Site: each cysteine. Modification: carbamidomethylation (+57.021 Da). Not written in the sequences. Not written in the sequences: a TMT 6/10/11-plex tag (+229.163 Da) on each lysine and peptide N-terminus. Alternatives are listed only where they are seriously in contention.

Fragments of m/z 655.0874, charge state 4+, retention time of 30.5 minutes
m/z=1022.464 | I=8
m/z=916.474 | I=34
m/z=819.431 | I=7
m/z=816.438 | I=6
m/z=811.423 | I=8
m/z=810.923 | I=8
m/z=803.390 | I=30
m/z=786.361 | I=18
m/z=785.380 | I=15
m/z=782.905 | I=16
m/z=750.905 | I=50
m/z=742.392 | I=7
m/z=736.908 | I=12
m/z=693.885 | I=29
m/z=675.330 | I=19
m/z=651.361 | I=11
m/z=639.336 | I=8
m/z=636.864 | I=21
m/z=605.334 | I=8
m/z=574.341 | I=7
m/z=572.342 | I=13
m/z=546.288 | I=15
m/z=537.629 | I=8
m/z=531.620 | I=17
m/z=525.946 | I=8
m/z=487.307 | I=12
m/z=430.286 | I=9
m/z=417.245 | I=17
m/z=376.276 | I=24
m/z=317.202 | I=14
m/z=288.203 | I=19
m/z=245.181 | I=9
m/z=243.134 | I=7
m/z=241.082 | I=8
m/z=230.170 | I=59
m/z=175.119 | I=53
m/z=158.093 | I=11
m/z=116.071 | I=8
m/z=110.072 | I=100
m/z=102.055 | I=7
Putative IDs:
  SLGSM(ox)KEENNHLQEELER 99%
Modified residues: oxidation on M5 | Chemical formula: C103[13C]8H183N29[15N]2O39S | Calculated mass: 2616.3219 Da | Precursor error: -0.5 ppm | Intensity explained: 60% | Bonds covered: 11 of 17 | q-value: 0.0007 | Neutral mass: 2616.320 Da | Stretches of unproven order: M5-N10, L16-E17
Peak labels:
175.12  y1
417.25  y3
546.29  y4
675.33  y5
803.39  y6
916.47  y7
317.20  b1
430.29  b2
487.31  b3
574.34  b4
782.91  b10++
158.09  y1-NH3
785.38  y6-H2O
786.36  y6-NH3
243.13  EL internal
102.06  imm(E)
110.07  imm(H)
230.17  cleaved tag

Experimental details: Sample species: Mus musculus. The sample: strain: C57BL/6 background; material: tibialis anterior muscle; health: mixed: healthy and Duchenne muscular dystrophy models; multiplexed genotypes: wild type, mdx, mdx52 (3 mice each); fraction: IEF fraction 63. Proteins were digested with trypsin. Tandem mass spectra were obtained on Q Exactive by means of HCD fragmentation.